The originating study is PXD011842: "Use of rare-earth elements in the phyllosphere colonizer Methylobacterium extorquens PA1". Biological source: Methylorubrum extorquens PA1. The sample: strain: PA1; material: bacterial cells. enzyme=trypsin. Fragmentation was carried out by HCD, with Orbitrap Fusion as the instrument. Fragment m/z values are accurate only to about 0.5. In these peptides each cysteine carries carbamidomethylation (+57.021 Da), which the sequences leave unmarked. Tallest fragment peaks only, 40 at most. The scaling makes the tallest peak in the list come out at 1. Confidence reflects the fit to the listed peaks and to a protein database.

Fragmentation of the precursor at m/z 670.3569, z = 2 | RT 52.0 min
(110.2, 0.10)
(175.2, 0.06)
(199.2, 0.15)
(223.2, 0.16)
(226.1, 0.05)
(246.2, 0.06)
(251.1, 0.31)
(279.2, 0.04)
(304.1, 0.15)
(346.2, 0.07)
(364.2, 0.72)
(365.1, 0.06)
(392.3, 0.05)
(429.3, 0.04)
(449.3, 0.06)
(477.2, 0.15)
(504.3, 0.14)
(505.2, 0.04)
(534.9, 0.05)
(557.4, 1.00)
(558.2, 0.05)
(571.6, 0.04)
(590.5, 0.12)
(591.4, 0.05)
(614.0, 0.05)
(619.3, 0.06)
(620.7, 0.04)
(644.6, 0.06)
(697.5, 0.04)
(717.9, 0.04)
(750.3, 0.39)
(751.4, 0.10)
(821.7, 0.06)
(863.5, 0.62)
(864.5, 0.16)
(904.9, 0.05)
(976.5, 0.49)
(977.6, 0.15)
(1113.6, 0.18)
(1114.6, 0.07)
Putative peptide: IIHLLMDAEER (99%)
Calculated monoisotopic mass: 1338.6966 Da | Precursor mass error: +2.0 ppm | Share of listed intensity explained: 82% | Precursor neutral mass: 1338.699 Da | Order taken from the database: A8-E9
Annotation:
ion	m/z
y9^2	557.4
b3	364.2
y7	863.5
y8	976.5
y6	750.3
y9	1113.6
y7 iso1	864.5
a2	199.2
b4	477.2
y2	304.1
y8 iso1	977.6
y4	504.3
b5	590.5
Imm-H	110.2
y6 iso1	751.4
b3-H2O	346.2
y9 iso1	1114.6
y1	175.2
a4	449.3
b3 iso1	365.1
y5	619.3
y10^2	614.0
b5 iso1	591.4
y4 iso1	505.2